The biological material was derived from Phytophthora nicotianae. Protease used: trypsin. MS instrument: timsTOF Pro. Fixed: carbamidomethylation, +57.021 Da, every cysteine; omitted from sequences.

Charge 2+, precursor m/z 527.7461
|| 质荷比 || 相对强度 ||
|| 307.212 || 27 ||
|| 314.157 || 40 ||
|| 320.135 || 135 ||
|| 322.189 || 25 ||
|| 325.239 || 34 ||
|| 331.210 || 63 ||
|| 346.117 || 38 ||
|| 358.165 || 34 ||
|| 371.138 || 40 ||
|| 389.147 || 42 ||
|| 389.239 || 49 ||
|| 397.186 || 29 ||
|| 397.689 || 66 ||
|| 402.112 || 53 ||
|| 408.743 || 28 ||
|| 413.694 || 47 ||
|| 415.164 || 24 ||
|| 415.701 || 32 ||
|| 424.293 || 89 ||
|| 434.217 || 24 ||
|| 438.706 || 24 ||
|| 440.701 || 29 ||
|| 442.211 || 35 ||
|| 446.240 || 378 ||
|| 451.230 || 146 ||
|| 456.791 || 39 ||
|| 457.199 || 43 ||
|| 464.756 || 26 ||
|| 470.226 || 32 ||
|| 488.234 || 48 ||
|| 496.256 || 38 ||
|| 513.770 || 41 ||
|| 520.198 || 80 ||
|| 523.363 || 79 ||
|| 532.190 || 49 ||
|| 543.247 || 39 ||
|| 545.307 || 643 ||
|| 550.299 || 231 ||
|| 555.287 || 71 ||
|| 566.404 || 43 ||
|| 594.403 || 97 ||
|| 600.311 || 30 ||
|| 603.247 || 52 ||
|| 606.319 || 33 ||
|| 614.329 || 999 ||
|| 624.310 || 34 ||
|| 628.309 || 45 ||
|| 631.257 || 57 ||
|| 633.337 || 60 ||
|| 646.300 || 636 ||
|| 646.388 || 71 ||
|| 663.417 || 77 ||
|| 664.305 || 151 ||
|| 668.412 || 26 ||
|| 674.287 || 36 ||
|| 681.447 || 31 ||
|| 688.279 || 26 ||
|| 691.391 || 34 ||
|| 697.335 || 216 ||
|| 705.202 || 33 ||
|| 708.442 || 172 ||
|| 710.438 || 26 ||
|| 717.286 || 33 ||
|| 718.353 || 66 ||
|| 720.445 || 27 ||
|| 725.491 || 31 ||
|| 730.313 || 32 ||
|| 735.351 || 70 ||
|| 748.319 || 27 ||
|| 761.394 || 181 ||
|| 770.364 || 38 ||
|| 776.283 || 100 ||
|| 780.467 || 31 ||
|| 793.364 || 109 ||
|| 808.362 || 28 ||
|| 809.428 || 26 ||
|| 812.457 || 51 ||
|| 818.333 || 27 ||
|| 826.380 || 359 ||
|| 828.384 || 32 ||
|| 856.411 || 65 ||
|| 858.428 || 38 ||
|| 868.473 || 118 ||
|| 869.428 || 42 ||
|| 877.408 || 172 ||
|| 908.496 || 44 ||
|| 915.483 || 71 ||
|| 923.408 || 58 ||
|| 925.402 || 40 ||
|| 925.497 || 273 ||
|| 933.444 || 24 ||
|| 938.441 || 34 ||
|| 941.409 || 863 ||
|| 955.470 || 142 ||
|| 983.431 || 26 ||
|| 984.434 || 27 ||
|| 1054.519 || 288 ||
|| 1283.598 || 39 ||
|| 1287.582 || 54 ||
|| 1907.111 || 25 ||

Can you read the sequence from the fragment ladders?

The precursor at m/z 527.7461 with charge 2+ has a neutral mass of 1053.478 Da.

y ladder, starting at 19.018 for water plus a proton, read from the C-terminus:
y2 322.189: +303.171 = tentatively F + R, order unknown
y3 451.230: +129.041 = E
y4 550.299: +99.069 = V
y5 697.335: +147.036 = M(+15.99)
y6 826.380: +129.045 = E
y7 941.409: +115.029 = D
MH+ - last y ion: 113.08 = L/I

Result: LDEM(ox)VE[303.171], incomplete where a mass is shown. Read L as L or I.

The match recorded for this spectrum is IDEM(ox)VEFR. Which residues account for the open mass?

The gap of 303.171 is FR, calculated 303.170.
Total: 1053.480 Da calculated, 1053.478 Da from the precursor.

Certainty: firm
Fragment matches:
y2: 322.189
y3: 451.230
y4: 550.299
y5: 697.335
y6: 826.380
y6++: 413.694
y7: 941.409
b3: 358.165
y5-CH4SO: 633.337
y6-H2O: 808.362
y7-CH4SO: 877.408
y7-H2O: 923.408